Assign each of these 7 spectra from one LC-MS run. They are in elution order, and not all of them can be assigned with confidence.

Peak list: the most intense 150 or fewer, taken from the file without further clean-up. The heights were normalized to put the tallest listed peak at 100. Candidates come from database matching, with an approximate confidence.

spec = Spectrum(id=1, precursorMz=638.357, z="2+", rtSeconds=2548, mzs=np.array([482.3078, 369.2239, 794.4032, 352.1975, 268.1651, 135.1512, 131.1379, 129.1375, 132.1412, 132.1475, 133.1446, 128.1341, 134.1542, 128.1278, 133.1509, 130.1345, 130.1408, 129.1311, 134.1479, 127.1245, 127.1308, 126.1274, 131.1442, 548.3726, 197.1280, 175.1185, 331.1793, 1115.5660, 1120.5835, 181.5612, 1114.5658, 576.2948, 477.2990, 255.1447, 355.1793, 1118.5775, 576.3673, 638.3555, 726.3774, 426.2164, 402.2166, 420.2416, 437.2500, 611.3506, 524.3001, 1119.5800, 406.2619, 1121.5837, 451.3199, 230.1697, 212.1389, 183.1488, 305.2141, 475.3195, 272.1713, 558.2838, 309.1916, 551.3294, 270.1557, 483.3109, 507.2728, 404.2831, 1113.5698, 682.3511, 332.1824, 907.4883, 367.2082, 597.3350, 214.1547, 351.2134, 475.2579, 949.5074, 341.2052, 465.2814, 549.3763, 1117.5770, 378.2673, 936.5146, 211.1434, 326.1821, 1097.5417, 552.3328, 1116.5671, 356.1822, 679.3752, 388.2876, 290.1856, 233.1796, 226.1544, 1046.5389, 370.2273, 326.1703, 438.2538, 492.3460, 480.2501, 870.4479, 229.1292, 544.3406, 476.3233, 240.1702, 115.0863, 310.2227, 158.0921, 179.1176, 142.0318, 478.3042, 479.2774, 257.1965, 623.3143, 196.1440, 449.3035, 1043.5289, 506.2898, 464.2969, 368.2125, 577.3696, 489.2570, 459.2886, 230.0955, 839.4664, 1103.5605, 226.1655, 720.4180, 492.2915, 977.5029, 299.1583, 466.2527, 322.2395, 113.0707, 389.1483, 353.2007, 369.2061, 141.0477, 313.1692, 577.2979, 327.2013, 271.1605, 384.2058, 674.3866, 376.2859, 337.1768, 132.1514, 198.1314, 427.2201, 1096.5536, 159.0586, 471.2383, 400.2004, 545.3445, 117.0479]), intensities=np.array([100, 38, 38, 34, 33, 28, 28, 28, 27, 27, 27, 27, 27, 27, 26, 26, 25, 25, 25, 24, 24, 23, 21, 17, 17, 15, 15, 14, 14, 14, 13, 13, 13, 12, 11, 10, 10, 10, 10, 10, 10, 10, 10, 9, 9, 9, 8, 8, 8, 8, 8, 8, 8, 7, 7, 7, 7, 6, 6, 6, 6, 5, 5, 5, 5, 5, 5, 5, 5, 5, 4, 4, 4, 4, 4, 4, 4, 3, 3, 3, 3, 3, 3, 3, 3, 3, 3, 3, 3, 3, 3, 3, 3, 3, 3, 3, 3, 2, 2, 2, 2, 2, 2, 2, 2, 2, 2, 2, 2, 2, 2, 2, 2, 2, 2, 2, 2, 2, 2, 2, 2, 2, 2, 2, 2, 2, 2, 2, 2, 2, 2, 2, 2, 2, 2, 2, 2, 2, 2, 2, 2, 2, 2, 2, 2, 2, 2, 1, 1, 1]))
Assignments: y1 175.12 | y2 272.17 | y3 369.22 | y4 482.31 | y5 597.34 | y8 870.45 | b1 406.26 | b2 477.30 | b3 576.37 | b4 679.38 | b5 794.40 | b6 907.49 | y1-NH3 158.09 | y2-NH3 255.14 | y3-H2O 351.21 | y3-NH3 352.20 | y4-H2O 464.30 | y4-NH3 465.28 | b2-H2O 459.29 | a1 378.27 | a2 449.30 | a3 548.37 | precursor^2 638.36 | internal IP-CO 183.15 | internal IP 211.14 | internal DIP 326.17 | internal AVCD 389.15 | cleaved tag 305.21 | reporter 126.13 | reporter 127.12 | reporter 127.13 | reporter 128.13 | reporter 128.13 | reporter 129.13 | reporter 129.14 | reporter 130.13 | reporter 130.14 | reporter 131.14 | reporter 131.14 | reporter 132.14 | reporter 132.15 | reporter 132.15 | reporter 133.14 | reporter 133.15 | reporter 134.15 | reporter 134.15 | reporter 135.15 | y3-NH3 M+1 353.20 | y3 M+1 370.23 | b2 M+1 478.30 | y4 M+1 483.31 | a3 M+1 549.38 | b3 M+1 577.37
Best hit: (tmtpro)-TAVCDIPPR [99%]

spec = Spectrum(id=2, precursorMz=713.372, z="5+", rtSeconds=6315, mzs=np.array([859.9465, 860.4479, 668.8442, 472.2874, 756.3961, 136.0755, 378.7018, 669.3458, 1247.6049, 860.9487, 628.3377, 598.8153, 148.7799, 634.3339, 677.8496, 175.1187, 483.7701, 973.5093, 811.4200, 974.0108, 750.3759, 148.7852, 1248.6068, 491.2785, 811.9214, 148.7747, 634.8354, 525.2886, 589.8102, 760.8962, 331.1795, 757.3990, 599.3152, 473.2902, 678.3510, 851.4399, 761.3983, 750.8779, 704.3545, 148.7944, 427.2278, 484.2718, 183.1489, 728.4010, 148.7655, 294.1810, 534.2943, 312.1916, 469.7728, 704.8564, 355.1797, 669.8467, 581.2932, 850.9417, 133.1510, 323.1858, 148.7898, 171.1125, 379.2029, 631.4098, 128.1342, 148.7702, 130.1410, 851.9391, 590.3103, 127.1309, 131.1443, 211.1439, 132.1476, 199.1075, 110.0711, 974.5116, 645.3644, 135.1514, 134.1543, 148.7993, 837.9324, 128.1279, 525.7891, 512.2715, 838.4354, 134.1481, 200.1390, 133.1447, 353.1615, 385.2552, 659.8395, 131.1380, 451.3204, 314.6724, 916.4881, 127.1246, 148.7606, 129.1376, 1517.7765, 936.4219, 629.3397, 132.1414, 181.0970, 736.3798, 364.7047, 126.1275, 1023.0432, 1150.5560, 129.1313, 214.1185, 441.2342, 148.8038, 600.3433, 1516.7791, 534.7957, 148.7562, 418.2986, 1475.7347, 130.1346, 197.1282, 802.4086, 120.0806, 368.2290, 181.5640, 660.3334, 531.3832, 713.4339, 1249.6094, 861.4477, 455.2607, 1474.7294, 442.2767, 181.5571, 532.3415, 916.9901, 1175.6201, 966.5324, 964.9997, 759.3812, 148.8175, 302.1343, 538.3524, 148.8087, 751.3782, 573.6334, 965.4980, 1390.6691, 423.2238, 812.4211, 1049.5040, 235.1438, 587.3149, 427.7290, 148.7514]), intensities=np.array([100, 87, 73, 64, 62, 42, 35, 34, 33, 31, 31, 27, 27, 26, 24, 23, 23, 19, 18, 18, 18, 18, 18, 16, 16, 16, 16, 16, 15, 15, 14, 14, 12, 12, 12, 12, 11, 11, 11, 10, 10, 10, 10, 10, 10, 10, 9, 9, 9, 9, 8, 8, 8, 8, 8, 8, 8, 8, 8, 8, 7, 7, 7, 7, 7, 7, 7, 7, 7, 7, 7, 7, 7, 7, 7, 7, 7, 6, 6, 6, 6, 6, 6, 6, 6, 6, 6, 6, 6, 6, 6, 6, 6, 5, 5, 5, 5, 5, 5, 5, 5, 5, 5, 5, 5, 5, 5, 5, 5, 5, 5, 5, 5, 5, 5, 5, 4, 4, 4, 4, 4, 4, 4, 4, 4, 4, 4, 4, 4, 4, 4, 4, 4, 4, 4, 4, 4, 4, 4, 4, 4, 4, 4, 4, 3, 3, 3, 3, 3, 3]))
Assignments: b2 491.28 | b3 628.34 | b3^2 314.67 | b4 756.40 | b4^2 378.70 | b5^2 427.23 | b6 966.53 | b6^2 483.77 | b7^2 534.29 | b8^2 598.82 | b9^2 634.33 | b10^2 677.85 | b11^2 759.38 | y12-H2O 1390.67 | y15-H2O^2 851.44 | y17-H2O^2 965.00 | b7-H2O^2 525.29 | b8-H2O^2 589.81 | b10-H2O^2 668.84 | b11-H2O^2 750.38 | a3 600.34 | a4 728.40 | internal PLT-H2O 294.18 | internal TEA 302.13 | internal PLT 312.19 | internal PLTE 441.23 | internal PLTEA 512.27 | imm. H 110.07 | imm. Y 136.08 | reporter 126.13 | reporter 127.12 | reporter 127.13 | reporter 128.13 | reporter 128.13 | reporter 129.13 | reporter 129.14 | reporter 130.13 | reporter 130.14 | reporter 131.14 | reporter 131.14 | reporter 132.14 | reporter 132.15 | reporter 133.14 | reporter 133.15 | reporter 134.15 | reporter 134.15 | reporter 135.15 | b4^2 M+1 379.20 | b5^2 M+1 427.73 | b6^2 M+1 484.27 | b7-H2O^2 M+1 525.79 | b7^2 M+1 534.80 | b8-H2O^2 M+1 590.31 | b8^2 M+1 599.32 | b3 M+1 629.34 | b9^2 M+1 634.84 | b10-H2O^2 M+1 669.35 | b10-H2O^2 M+2 669.85 | b10^2 M+1 678.35 | b11-H2O^2 M+1 750.88 | b11-H2O^2 M+2 751.38 | b4 M+1 757.40 | y15-H2O^2 M+1 851.94 | y17-H2O^2 M+1 965.50
Best hit: (tmtpro)-ADHQPLTEASYVNLPTIALC(cam)NTDSPLRYV [85%]

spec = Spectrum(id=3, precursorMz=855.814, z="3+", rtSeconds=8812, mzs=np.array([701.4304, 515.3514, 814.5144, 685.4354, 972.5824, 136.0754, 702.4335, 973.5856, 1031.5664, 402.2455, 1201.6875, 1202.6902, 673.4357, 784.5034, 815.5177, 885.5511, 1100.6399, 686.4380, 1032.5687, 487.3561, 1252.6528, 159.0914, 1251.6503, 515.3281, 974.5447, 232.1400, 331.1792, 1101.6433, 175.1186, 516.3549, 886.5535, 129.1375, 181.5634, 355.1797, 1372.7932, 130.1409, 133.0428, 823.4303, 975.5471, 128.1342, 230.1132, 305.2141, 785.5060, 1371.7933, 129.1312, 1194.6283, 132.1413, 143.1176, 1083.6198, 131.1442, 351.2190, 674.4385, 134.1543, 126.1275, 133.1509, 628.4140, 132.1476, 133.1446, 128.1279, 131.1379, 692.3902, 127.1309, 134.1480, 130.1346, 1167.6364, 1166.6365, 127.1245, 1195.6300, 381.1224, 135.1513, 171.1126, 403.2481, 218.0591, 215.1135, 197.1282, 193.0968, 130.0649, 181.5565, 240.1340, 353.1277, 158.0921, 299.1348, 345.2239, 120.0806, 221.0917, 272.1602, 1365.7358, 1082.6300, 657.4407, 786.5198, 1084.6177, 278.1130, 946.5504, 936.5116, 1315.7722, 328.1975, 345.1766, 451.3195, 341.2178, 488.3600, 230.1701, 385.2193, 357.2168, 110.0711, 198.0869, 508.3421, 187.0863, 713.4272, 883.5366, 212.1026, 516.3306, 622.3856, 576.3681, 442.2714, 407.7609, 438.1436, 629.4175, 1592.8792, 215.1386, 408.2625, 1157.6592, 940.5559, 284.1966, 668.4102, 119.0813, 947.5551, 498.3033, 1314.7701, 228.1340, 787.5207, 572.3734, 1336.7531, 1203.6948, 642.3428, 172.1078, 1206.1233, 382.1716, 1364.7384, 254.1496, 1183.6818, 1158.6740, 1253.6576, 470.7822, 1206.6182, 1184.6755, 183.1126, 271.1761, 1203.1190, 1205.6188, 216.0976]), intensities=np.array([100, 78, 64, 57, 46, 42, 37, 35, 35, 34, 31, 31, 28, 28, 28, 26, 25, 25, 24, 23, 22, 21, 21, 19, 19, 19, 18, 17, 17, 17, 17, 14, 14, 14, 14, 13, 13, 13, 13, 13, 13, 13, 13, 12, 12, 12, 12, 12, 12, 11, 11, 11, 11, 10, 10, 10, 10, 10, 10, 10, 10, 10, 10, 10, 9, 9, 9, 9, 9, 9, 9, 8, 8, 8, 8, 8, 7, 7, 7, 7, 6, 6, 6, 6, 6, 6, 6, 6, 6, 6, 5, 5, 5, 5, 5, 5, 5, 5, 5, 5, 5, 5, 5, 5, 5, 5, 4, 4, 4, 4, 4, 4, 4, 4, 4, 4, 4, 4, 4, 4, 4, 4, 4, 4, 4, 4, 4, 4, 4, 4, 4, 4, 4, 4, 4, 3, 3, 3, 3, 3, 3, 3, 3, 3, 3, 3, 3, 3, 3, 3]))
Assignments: y1 175.12 | y2 232.14 | y3 345.22 | y4 402.25 | y5 515.33 | y6 628.41 | y7 685.44 | y8 784.50 | y9 885.55 | y10 972.58 | y11 1100.64 | y12 1201.69 | y13 1314.77 | y14 1371.79 | b2 515.35 | b3 701.43 | b4 814.51 | b5 974.54 | b6 1031.57 | b7 1194.63 | b8 1251.65 | b9 1364.74 | y1-NH3 158.09 | y2-NH3 215.11 | y3-NH3 328.20 | y4-NH3 385.22 | y5-NH3 498.30 | y7-NH3 668.41 | y11-H2O 1082.63 | y11-NH3 1083.62 | y12-H2O 1183.68 | a2 487.36 | a3 673.44 | a4 786.52 | a5 946.55 | a7 1166.64 | internal GL-CO 143.12 | internal GL 171.11 | internal GY-CO 193.10 | internal LT-H2O 197.13 | internal QS-H2O 198.09 | internal TQ-H2O 212.10 | internal LT 215.14 | internal QS 216.10 | internal C(cam)G 218.06 | internal GY 221.09 | internal GLG 228.13 | internal TQ 230.11 | internal GLT-H2O 254.15 | internal GLT 272.16 | internal GYG 278.11 | internal GII 284.20 | internal GIIG 341.22 | internal STVG 345.18 | internal C(cam)GY 381.12 | internal C(cam)GYG 438.14 | imm. C(cam) 133.04 | imm. Y 136.08 | imm. W 159.09 | cleaved tag 305.21 | reporter 126.13 | reporter 127.12 | reporter 127.13 | reporter 128.13 | reporter 128.13 | reporter 129.13 | reporter 129.14 | reporter 130.13 | reporter 130.14 | reporter 131.14 | reporter 131.14 | reporter 132.14 | reporter 132.15 | reporter 133.14 | reporter 133.15 | reporter 134.15 | reporter 134.15 | reporter 135.15 | y4 M+1 403.25 | a2 M+1 488.36 | y5 M+1 516.33 | b2 M+1 516.35 | y6 M+1 629.42 | a3 M+1 674.44 | y7 M+1 686.44 | b3 M+1 702.43 | y8 M+1 785.51 | a4 M+1 787.52 | b4 M+1 815.52 | y9 M+1 886.55 | a5 M+1 947.56 | y10 M+1 973.59 | b5 M+1 975.55 | b6 M+1 1032.57 | y11-NH3 M+1 1084.62 | y11 M+1 1101.64 | a7 M+1 1167.64 | y12-H2O M+1 1184.68 | b7 M+1 1195.63 | y12 M+1 1202.69 | y12 M+2 1203.69 | b8 M+1 1252.65 | b8 M+2 1253.66 | y13 M+1 1315.77 | b9 M+1 1365.74 | y14 M+1 1372.79
Best hit: (tmtpro)-PLWLC(cam)GYGLTQSTVGIIGLGR [99%]

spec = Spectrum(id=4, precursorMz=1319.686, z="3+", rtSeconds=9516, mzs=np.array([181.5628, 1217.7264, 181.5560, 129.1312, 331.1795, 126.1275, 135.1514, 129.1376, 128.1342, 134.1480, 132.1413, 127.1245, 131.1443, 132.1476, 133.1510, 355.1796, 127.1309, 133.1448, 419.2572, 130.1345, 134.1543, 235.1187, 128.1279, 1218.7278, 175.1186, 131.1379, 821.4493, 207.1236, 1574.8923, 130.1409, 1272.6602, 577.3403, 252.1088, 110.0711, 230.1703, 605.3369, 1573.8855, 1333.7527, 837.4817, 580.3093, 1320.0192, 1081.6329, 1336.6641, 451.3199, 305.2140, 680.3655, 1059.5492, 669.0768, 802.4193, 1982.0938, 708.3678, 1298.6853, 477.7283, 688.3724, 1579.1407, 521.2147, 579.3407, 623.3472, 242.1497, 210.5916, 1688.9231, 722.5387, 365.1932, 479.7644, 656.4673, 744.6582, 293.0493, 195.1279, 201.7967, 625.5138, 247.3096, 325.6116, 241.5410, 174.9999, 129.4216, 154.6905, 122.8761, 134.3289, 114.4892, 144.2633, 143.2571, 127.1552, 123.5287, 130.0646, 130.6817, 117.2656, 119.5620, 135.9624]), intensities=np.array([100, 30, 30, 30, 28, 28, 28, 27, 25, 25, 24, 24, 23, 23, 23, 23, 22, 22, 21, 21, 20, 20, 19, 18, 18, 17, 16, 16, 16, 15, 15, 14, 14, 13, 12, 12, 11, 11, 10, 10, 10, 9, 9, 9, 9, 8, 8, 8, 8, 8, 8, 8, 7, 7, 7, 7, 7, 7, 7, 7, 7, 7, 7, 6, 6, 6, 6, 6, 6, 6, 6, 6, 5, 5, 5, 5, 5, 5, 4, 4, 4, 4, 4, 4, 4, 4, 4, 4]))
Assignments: y1 175.12 | y4 580.31 | y5 708.37 | y6 821.45 | y10 1217.73 | y13 1573.89 | y14 1688.92 | b1 419.26 | b2 605.34 | b9 1336.66 | b3-CH4SO 688.37 | b4-CH4SO 802.42 | b7-CH4SO 1059.55 | b9-CH4SO 1272.66 | a2 577.34 | internal NHL 365.19 | imm. H 110.07 | cleaved tag 305.21 | reporter 126.13 | reporter 127.12 | reporter 127.13 | reporter 128.13 | reporter 128.13 | reporter 129.13 | reporter 129.14 | reporter 130.13 | reporter 130.14 | reporter 131.14 | reporter 131.14 | reporter 132.14 | reporter 132.15 | reporter 133.14 | reporter 133.15 | reporter 134.15 | reporter 134.15 | reporter 135.15 | y10 M+1 1218.73 | y13 M+1 1574.89
Best hit: (tmtpro)-NWM(ox)NSLGVNPHVNHLYADLQDALVILQLYER as its M+1 isotope [60%] or (tmtpro)-NWM(ox)NSLGVNPHVN(deam)HLYADLQDALVILQLYER [25%]

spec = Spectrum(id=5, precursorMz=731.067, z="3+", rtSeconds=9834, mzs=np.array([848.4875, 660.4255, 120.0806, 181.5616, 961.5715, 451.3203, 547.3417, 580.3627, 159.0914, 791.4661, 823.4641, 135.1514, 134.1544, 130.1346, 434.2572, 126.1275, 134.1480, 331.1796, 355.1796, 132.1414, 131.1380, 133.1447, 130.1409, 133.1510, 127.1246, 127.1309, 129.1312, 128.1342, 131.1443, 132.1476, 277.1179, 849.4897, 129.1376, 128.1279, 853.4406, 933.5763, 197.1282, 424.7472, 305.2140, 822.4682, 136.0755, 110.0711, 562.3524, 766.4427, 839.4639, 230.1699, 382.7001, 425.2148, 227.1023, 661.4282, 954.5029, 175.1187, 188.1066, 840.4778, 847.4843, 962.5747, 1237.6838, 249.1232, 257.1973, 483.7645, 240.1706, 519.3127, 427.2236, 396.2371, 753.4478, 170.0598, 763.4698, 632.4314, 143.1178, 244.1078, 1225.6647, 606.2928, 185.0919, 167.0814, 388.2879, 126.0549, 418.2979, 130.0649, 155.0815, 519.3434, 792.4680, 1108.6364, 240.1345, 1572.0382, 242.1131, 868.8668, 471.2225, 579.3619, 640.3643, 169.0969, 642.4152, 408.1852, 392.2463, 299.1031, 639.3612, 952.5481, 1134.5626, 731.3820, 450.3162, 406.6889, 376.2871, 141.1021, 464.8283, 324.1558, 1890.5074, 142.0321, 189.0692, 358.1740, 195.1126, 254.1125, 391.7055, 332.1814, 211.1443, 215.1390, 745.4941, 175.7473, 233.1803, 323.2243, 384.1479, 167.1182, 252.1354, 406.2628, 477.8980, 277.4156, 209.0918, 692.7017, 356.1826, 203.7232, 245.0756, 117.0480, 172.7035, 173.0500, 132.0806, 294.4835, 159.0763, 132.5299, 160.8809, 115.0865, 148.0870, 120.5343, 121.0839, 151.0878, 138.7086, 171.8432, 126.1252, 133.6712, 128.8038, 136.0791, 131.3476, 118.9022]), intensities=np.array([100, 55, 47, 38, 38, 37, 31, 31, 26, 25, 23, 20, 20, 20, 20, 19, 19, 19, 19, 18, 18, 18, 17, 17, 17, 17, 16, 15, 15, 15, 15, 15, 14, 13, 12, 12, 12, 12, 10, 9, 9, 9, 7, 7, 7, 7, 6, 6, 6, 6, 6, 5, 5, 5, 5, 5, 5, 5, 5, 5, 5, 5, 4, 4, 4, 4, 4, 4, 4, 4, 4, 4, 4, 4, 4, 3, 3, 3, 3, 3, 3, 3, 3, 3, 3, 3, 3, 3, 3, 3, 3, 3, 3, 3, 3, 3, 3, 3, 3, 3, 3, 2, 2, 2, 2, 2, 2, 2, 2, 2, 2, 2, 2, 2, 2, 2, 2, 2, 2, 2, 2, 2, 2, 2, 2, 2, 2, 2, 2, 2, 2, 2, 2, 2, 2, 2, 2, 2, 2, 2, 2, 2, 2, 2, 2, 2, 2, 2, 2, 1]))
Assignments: y1 451.32 | y2 580.36 | y3 766.44 | y4 823.46 | y5 954.50 | b1 434.26 | b2 547.34 | b3 660.43 | b4 791.47 | b5 848.49 | b6 961.57 | b7 1108.64 | b8 1237.68 | y2-H2O 562.35 | b3-H2O 642.42 | a1 406.26 | a2 519.34 | a3 632.43 | a4 763.47 | a6 933.58 | internal MG 189.07 | internal GW 244.11 | internal FE-CO 249.12 | internal FE 277.12 | imm. F 120.08 | imm. W 159.09 | cleaved tag 305.21 | reporter 126.13 | reporter 126.13 | reporter 127.12 | reporter 127.13 | reporter 128.13 | reporter 128.13 | reporter 129.13 | reporter 129.14 | reporter 130.13 | reporter 130.14 | reporter 131.14 | reporter 131.14 | reporter 132.14 | reporter 132.15 | reporter 133.14 | reporter 133.15 | reporter 134.15 | reporter 134.15 | reporter 135.15 | imm. F M+1 121.08 | b3 M+1 661.43 | b4 M+1 792.47 | b5 M+1 849.49 | b6 M+1 962.57
Best hit: (tmtpro)-ELLMGIFEMGWEK(tmtpro) [99%]

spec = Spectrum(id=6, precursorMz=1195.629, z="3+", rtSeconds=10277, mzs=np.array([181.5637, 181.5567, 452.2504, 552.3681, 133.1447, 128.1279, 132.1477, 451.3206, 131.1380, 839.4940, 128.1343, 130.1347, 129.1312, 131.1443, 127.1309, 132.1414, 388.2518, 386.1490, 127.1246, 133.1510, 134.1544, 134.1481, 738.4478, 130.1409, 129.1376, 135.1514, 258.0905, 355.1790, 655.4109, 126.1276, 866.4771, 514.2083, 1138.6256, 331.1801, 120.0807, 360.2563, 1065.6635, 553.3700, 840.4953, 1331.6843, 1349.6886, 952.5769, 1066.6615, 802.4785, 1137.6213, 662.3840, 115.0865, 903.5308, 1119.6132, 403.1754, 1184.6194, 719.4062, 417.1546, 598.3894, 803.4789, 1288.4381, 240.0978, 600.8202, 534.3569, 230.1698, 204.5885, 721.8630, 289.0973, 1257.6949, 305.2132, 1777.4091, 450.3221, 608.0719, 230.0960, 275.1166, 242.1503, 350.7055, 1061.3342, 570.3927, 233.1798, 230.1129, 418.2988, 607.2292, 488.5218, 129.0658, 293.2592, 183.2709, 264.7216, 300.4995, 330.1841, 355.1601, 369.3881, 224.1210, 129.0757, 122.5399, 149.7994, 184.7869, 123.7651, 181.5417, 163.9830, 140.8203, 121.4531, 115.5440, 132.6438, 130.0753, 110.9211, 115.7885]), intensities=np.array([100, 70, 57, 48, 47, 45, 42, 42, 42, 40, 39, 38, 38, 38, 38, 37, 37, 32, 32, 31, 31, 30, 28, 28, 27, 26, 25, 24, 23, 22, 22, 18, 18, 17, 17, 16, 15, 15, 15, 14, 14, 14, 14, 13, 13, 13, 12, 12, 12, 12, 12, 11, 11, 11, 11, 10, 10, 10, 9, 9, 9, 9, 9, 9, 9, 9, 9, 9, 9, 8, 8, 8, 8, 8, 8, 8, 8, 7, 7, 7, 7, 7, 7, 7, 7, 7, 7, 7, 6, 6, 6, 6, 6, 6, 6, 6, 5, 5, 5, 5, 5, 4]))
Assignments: y1 451.32 | y2 552.37 | y3 738.45 | y4 839.49 | y5 952.58 | y6 1065.66 | b1 452.25 | b3 662.38 | b4 719.41 | b5 866.48 | y2-H2O 534.36 | y12-H2O^2 802.48 | b3-CH4SO 598.39 | b4-CH4SO 655.41 | b6-CH4SO 903.53 | b8-CH4SO 1137.62 | internal AGI 242.15 | internal PC(cam)Q 386.15 | imm. F 120.08 | cleaved tag 305.21 | reporter 126.13 | reporter 127.12 | reporter 127.13 | reporter 128.13 | reporter 128.13 | reporter 129.13 | reporter 129.14 | reporter 130.13 | reporter 130.14 | reporter 131.14 | reporter 131.14 | reporter 132.14 | reporter 132.15 | reporter 133.14 | reporter 133.15 | reporter 134.15 | reporter 134.15 | reporter 135.15 | y2 M+1 553.37 | y4 M+1 840.50 | y6 M+1 1066.66 | b8-CH4SO M+1 1138.63
Best hit: (tmtpro)-M(ox)PLGFTFSFPC(cam)QQ(deam)TSLDAGILITWTK(tmtpro) [40%] or (tmtpro)-M(ox)PLGFTFSFPC(cam)Q(deam)QTSLDAGILITWTK(tmtpro) [35%] or (tmtpro)-M(ox)PLGFTFSFPC(cam)QQTSLDAGILITWTK(tmtpro) as its M+1 isotope [15%]

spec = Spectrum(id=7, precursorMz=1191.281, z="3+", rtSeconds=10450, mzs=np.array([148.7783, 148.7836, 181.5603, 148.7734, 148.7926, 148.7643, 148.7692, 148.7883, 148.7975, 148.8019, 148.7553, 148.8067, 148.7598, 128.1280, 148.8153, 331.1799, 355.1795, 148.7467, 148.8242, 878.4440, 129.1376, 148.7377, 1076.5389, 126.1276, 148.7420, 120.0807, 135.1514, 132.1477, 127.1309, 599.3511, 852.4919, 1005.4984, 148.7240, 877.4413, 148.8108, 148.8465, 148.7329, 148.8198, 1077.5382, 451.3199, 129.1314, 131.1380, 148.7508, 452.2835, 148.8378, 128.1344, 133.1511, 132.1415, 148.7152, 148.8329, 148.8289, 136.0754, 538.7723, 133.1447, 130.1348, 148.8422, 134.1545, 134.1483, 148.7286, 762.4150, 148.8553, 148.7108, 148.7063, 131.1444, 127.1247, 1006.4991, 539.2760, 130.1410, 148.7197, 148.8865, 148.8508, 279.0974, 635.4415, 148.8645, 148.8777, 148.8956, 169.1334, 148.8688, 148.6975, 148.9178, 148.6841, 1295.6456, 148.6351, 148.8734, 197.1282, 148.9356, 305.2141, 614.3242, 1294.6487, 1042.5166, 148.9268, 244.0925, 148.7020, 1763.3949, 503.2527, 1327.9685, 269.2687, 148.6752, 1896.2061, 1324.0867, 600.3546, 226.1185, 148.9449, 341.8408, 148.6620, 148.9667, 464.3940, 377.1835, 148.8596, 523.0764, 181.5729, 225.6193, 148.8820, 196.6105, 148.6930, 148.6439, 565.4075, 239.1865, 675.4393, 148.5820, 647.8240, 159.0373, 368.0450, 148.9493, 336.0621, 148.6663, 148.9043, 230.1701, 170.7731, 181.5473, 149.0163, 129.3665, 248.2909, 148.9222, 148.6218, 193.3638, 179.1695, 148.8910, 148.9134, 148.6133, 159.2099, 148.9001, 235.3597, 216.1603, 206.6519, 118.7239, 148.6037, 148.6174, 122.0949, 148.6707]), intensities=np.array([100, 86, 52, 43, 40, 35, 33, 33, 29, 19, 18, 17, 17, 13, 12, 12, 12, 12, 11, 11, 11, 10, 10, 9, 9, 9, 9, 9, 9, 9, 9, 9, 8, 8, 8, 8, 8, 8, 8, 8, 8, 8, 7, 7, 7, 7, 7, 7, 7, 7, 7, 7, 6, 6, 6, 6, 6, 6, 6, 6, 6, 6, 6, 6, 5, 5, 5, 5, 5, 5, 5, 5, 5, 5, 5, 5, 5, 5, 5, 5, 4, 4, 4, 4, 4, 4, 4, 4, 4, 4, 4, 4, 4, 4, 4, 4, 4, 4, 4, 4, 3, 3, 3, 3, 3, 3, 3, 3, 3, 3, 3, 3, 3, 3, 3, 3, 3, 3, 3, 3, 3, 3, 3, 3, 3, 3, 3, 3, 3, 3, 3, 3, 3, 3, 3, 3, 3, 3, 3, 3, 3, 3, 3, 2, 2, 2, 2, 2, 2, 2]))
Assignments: y1 451.32 | y3 635.44 | y5 852.49 | b1 452.28 | b2 599.35 | b3 762.42 | b4 877.44 | b5 1005.50 | b6 1076.54 | b8 1294.65 | imm. F 120.08 | imm. Y 136.08 | cleaved tag 305.21 | reporter 126.13 | reporter 127.12 | reporter 127.13 | reporter 128.13 | reporter 128.13 | reporter 129.13 | reporter 129.14 | reporter 130.13 | reporter 130.14 | reporter 131.14 | reporter 131.14 | reporter 132.14 | reporter 132.15 | reporter 133.14 | reporter 133.15 | reporter 134.15 | reporter 134.15 | reporter 135.15 | b2 M+1 600.35 | b4 M+1 878.44 | b5 M+1 1006.50 | b6 M+1 1077.54 | b8 M+1 1295.65
Best hit: (tmtpro)-FFYDQAFAIYGGVSGLYDFGPVGC(cam)ALK(tmtpro) as its M+1 isotope [90%]

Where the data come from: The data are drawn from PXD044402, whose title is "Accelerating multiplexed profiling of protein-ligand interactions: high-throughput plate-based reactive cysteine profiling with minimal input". Material from Homo sapiens was analysed. Recorded for this sample: strain: HEK293T; material: cell lysate; extract: DBIA-labelled cysteine peptides, streptavidin enrichment. The digest was prepared with trypsin. Peptides were fragmented with HCD and the spectra were recorded on Orbitrap Eclipse.